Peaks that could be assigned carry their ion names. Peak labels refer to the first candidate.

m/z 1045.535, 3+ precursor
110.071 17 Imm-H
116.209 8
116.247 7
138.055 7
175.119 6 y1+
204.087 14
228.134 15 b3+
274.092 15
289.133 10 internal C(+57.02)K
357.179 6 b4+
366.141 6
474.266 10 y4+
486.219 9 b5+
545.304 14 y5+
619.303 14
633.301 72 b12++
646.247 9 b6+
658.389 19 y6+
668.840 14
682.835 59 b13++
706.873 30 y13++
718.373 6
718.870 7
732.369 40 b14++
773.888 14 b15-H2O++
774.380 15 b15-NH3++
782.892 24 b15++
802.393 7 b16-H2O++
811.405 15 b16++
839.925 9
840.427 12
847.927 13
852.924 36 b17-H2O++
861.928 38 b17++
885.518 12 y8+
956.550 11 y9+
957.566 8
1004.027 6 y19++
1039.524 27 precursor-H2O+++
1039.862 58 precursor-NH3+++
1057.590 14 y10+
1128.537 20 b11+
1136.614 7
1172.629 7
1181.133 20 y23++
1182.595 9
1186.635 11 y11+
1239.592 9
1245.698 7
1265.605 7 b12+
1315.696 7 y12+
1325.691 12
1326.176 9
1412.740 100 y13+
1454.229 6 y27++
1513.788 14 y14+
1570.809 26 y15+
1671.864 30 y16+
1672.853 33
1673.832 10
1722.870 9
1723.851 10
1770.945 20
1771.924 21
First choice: GAVEEC(+57.02)KPTGVHVVTGTPEETANILAGLER (99%)
Theoretical neutral mass: 3133.5714 Da | Matched intensity: 73% | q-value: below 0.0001 | Stretches of unproven order: G1-V3, P8-V11, N23-I24, G27-E29

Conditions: This sample is of Scophthalmus maximus origin. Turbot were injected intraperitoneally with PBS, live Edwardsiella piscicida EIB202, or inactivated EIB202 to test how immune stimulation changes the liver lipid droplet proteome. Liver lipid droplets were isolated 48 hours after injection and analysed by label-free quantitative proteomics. The protein sample was treated with trypsin for digestion. The spectra come from Q Exactive HF, and fragmentation was by HCD.